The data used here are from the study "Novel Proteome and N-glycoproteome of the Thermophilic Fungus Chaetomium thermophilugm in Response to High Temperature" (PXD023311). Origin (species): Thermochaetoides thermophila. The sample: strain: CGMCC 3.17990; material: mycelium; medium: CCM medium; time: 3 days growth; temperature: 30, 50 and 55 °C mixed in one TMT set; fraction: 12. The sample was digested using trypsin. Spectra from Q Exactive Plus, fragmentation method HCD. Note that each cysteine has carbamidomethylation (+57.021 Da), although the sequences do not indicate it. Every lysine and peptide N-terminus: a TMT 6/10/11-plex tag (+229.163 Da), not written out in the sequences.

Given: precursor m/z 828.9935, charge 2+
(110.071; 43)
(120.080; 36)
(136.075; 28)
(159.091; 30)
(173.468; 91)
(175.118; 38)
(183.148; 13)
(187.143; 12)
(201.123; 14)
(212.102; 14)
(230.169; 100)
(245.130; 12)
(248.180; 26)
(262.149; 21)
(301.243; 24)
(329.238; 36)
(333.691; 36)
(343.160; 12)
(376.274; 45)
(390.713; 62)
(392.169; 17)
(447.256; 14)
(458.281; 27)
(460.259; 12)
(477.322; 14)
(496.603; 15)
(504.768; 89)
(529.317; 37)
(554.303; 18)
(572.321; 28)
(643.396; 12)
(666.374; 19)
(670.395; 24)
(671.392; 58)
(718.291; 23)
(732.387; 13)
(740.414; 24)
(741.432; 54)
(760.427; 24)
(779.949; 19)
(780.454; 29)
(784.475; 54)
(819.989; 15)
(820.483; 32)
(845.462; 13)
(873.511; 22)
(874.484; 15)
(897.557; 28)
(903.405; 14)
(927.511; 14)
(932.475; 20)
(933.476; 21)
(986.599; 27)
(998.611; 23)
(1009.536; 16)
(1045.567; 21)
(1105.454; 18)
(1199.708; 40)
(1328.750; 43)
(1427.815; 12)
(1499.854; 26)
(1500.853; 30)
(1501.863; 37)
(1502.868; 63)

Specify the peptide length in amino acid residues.
The peptide is 13 residues long.

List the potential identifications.
1. VENVLITLVGNTR (confidence 99%)

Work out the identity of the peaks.
175.118 = y1+ | 230.169 = whole tag | 301.243 = a1+ | 329.238 = b1+ | 343.160 = internal ENV | 458.281 = b2+ | 572.321 = b3+ | 643.396 = a4+ | 671.392 = b4+ | 760.427 = y7+ | 784.475 = b5+ | 819.989 = prec-H2O++ | 820.483 = prec-NH3++ | 873.511 = y8+ | 897.557 = b6+ | 986.599 = y9+ | 998.611 = b7+ | 1199.708 = y11+ | 1328.750 = y12+